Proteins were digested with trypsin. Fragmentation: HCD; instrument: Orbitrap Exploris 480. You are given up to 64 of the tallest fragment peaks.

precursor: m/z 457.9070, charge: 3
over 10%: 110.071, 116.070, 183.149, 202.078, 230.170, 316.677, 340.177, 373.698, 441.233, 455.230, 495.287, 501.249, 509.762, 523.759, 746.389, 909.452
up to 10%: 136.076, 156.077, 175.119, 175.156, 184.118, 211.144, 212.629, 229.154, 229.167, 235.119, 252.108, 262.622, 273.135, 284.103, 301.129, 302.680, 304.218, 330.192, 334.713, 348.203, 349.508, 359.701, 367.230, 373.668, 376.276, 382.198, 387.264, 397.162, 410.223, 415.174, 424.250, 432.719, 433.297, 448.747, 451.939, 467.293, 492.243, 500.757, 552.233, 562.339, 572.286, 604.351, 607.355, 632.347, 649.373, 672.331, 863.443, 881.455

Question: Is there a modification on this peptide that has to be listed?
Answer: Yes. Mods: a TMT 6/10/11-plex tag on the N-terminus.

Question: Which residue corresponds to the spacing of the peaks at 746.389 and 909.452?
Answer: Observed 163.063, residue mass 163.063, matched to tyrosine (Y).

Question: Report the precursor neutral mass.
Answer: Applying (m/z − 1.00728) × 3 yields 1370.699 Da.

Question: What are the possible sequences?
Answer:
1. [TMT6plex]-HGAHNYHPLP, 0.99

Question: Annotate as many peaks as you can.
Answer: 110.071 is H immonium, 116.070 is y1, 136.076 is Y immonium, 184.118 is b1^2, 211.144 is y2-H2O, 212.629 is b2^2, 229.154 is y2, 230.170 is intact tag, 235.119 is internal-HP, 252.108 is internal-HN, 273.135 is internal-YH-CO, 301.129 is internal-YH, 316.677 is b4^2, 348.203 is internal-HPL, 367.230 is b1, 373.698 is b5^2, 415.174 is internal-HNY, 424.250 is b2, 455.230 is b6^2, 467.293 is a3, 495.287 is b3, 523.759 is b7^2, 552.233 is internal-HNYH, 572.286 is b8^2, 604.351 is a4, 632.347 is b4, 746.389 is b5, 881.455 is a6, 909.452 is b6

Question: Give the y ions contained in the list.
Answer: y1 and y2.

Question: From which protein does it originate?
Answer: ornithine aminotransferase (rocD, A0AAD0YWK2, Chryseobacterium indologenes), residues 20 to 29; it is shared, with other genes numbering 2.